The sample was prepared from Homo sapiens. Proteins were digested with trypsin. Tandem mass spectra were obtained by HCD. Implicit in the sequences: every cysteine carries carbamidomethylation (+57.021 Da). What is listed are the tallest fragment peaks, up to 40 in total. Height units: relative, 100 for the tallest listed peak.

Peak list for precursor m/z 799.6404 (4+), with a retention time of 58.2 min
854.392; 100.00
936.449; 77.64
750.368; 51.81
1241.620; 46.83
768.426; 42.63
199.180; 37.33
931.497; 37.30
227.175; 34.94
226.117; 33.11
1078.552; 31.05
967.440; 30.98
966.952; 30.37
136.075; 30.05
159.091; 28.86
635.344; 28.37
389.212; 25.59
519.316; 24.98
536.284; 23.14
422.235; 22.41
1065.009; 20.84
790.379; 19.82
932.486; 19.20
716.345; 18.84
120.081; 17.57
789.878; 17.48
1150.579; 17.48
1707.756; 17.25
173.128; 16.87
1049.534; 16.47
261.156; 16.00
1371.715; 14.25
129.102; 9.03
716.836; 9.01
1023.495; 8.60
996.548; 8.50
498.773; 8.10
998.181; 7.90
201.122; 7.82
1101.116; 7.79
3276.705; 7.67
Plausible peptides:
1) TDVGITHQHWQQFEPQLTLWDVFGANK, strong
PTMs: none
Molecular formula: C147H211N39O42
Calculated mass: 3194.5574 Da
Error: -7.8 ppm
Share of listed intensity explained: 56%
Bonds covered: 12 of 26
Protein's organism: Homo sapiens
Order not fixed by the main ion series: T1-Q12, P15-Q16, G24-A25, N26-K27
Ions assigned: {"120.081": "Imm-F", "129.102": "y(1)-H2O", "159.091": "Imm-W", "226.117": "internal PQ", "261.156": "y(2)", "389.212": "y(4)", "536.284": "y(5)", "635.344": "y(6)", "716.345": "b(12)²⁺", "750.368": "y(7)", "789.878": "b(13)²⁺", "790.379": "b(13)²⁺ isotope", "854.392": "b(14)²⁺", "936.449": "y(8)", "966.952": "b(16)²⁺", "1023.495": "b(17)²⁺", "1049.534": "y(9)", "1065.009": "b(18)-H2O²⁺", "1150.579": "y(10)", "1707.756": "b(14)"}